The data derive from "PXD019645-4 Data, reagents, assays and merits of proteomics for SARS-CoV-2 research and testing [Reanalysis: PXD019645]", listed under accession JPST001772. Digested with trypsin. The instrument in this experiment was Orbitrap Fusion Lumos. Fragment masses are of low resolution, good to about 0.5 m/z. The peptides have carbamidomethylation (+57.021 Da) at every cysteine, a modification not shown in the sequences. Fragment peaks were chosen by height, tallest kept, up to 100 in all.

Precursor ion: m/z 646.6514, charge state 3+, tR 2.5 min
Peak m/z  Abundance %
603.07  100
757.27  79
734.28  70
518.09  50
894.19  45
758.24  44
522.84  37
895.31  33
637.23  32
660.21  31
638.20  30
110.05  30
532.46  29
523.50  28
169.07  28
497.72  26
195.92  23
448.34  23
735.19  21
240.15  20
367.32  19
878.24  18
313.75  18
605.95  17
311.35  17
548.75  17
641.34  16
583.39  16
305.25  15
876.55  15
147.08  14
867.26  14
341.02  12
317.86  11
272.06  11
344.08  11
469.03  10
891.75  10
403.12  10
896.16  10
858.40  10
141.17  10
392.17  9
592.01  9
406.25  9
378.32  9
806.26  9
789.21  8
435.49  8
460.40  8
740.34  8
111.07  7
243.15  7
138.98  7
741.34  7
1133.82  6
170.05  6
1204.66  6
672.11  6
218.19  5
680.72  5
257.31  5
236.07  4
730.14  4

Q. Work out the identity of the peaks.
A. y1 +K at 147.08, y2 +A at 218.19, y3 +S at 305.25, y4 +S at 392.17, y7 +STG at 637.23, y8 +P at 734.28, y9^2 +A at 403.12, y10 +A at 876.55, y12^2 +PA at 522.84, y19^2 at 891.75, b4^2 at 243.15, b7 +SAN at 757.27, b8 +H at 894.19, b12 at 1204.66, b12^2 at 603.07, b7-NH3 at 740.34, H immonium at 110.05, y8 M+1 at 735.19, b7 M+1 at 758.24, b8 M+1 at 895.31

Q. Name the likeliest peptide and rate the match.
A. REQASANHPAAAPSTGSSAK (prob. 99%)

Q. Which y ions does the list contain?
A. y1, y2, y3, y4, y7, y8, y9, y10, y12 and y19.

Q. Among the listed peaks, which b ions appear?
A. b4, b7, b8 and b12.

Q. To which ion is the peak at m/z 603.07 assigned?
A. Peak m/z 603.07 -> b12^2: the first 12 residues (REQASANHPAAA), charge 2+.